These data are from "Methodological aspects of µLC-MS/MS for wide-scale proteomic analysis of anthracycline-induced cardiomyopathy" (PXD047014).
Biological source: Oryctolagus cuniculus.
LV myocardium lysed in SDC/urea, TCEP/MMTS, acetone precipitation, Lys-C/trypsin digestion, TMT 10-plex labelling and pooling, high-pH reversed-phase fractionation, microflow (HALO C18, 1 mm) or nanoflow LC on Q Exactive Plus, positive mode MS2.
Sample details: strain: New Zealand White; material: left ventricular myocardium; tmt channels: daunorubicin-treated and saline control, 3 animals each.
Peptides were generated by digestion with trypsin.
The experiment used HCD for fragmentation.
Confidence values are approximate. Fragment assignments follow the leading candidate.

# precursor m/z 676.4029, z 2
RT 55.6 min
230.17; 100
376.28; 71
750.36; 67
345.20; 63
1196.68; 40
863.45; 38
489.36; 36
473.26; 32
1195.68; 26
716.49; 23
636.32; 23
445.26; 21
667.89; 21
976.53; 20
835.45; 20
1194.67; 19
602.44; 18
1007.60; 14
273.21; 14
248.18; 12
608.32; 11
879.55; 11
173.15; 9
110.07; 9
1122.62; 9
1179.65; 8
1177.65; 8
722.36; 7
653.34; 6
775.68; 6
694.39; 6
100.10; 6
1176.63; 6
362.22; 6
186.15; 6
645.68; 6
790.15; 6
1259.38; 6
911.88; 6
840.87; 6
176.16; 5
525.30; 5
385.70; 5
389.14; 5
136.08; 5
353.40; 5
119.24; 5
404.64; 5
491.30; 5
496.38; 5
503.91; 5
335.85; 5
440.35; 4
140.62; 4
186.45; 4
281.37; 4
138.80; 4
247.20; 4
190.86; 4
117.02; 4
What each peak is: 230.17 [tag ion] | 376.28 [y1] | 750.36 [b4] | 345.20 [b1] | 863.45 [b5] | 489.36 [y2] | 473.26 [b2] | 716.49 [y4] | 636.32 [b3] | 445.26 [a2] | 667.89 [precursor-NH3^2] | 976.53 [b6] | 835.45 [a5] | 602.44 [y3] | 1007.60 [y6] | 608.32 [a3] | 879.55 [y5] | 722.36 [a4] | 136.08 [imm Y]
Candidates:
1. [TMT6plex]-DQYNLLK[TMT6plex] (near certain)
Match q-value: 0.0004; Species: Oryctolagus cuniculus; Observed mass: 1350.791 Da